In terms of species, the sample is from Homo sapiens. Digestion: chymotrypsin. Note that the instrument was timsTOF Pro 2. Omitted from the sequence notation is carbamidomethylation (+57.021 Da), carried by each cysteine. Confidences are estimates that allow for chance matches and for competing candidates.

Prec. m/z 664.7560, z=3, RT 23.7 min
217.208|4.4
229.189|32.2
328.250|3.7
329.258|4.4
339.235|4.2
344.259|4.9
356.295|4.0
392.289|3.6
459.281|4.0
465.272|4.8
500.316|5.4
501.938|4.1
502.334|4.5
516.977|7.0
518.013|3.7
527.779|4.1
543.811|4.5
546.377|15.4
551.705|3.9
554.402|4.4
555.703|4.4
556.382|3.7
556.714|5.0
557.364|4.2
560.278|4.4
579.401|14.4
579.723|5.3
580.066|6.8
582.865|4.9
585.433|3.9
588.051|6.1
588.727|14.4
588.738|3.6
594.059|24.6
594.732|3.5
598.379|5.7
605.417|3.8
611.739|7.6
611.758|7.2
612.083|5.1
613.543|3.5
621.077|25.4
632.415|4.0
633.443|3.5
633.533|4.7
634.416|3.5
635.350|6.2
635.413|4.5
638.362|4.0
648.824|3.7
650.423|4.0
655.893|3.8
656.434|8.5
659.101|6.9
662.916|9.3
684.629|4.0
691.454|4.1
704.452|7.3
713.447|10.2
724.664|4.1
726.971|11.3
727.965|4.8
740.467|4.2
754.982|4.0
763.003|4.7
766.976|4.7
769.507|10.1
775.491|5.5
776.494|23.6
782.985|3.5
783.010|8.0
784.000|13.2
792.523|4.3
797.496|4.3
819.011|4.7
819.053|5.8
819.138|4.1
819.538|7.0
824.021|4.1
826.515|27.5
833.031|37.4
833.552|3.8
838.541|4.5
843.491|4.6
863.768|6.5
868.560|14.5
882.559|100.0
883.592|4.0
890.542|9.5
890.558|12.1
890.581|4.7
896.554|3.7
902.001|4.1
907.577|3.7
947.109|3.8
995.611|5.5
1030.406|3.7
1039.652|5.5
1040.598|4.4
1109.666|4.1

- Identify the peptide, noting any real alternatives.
  1. VIKSKGGVVGIKVDKGVVPL (99%)

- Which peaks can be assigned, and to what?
  y8+	826.515
y16++	782.985
y18++	890.558
y19++	947.109
b5+	556.382
b8+	769.507
b9+	868.560
b15++	754.982
b17++	833.031
b18++	882.559
b10-H2O+	907.577
b17-H2O++	824.021
parent-NH3+++	659.101

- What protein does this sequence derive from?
  Fructose-bisphosphate aldolase A (ALDOA, P04075), residues 97 to 116.